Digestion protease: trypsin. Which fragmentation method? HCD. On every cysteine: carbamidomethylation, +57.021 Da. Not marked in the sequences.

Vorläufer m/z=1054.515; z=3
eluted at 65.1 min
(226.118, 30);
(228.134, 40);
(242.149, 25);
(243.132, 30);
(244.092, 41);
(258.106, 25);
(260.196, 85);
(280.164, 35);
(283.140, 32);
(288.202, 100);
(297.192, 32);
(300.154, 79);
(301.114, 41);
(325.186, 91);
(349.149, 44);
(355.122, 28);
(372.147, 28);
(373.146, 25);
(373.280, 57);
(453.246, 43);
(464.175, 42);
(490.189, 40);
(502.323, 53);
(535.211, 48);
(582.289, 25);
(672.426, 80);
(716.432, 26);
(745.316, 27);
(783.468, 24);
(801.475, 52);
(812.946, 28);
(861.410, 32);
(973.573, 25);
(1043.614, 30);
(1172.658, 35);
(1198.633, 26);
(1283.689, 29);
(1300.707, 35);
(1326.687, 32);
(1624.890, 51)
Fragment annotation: no assignments
Peptide call: unidentified
Measured neutral mass: 3160.523 Da